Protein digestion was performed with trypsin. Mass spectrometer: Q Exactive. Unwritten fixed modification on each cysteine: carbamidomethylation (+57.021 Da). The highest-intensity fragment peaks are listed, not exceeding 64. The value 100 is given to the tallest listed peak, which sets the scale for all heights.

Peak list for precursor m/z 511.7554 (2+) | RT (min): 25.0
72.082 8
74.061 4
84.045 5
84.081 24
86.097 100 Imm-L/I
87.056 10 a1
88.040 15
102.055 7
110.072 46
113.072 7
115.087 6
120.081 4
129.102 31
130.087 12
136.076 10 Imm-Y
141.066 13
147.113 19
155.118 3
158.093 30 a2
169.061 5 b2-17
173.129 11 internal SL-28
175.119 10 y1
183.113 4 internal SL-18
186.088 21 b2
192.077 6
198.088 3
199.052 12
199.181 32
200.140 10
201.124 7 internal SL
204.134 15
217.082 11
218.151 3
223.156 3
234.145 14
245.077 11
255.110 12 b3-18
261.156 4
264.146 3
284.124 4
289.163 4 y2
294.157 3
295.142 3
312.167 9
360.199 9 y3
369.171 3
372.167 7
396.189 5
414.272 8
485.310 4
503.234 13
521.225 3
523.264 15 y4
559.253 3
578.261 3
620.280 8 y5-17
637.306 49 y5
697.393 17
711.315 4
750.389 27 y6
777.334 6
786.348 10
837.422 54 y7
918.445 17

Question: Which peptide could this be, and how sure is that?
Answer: NASLNYANR (confident, 99%)